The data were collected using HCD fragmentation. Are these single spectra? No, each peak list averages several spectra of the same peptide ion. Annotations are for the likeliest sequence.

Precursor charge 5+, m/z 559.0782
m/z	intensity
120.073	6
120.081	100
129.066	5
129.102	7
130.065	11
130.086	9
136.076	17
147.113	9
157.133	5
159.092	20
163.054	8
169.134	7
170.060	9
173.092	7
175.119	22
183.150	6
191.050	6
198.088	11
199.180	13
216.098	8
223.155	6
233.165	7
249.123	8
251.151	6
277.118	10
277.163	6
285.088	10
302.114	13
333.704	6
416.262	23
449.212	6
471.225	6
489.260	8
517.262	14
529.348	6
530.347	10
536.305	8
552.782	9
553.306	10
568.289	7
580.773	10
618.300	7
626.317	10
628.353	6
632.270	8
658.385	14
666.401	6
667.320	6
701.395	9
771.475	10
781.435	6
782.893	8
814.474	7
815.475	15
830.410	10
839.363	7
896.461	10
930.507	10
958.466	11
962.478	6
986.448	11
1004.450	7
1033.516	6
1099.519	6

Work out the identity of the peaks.
175.119 (y1), 416.262 (y4), 277.163 (y5++), 666.401 (y6), 333.704 (y6++), 781.435 (y7), 896.461 (y8), 1033.516 (y9), 517.262 (y9++), 552.782 (y10++), 449.212 (b4), 667.320 (b6), 839.363 (b8), 986.448 (b9), 1099.519 (b10), 536.305 (y5-NH3), 198.088 (int(GSA-H2O)), 216.098 (int(GSA)), 223.155 (int(LH-CO)), 251.151 (int(LH)), 120.081 (Imm-F)

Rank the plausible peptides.
E[Glu->pyro-Glu]LSHFAN[Deamidated]GFLIGSALM[Oxidation]AHDDLHAAVR, probability 99%